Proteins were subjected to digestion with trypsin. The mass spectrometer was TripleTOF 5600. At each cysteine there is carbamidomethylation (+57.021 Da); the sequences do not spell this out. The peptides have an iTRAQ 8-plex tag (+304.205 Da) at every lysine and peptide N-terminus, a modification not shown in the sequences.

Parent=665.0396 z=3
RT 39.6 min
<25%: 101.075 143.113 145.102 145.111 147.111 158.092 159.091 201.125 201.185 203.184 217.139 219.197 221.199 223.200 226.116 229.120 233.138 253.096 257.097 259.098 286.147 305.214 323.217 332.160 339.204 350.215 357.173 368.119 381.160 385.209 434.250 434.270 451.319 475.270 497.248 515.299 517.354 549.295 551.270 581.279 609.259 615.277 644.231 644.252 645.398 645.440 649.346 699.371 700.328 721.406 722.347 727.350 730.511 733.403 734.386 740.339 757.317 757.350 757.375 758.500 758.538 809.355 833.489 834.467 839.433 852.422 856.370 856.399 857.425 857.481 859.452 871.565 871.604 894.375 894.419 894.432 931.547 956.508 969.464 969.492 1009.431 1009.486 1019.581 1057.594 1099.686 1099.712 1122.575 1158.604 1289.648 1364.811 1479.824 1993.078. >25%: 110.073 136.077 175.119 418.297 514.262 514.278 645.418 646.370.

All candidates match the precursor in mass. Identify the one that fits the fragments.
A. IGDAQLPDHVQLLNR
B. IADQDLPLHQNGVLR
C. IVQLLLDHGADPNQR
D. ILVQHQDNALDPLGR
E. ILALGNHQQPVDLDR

C

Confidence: 0.99
Fragment assignments:
ion	m/z
immonium H	110.073
y1-NH3	158.092
y1	175.119
y2-NH3	286.147
b1	418.297
y4-NH3	497.248
y4	514.278
b2	517.354
b3	645.418
y6	700.328
a4	730.511
y7-NH3	740.339
y7	757.350
b4	758.500
b5	871.604
y8	894.419
y9	1009.431
b7	1099.712
b10	1364.811
b11	1479.824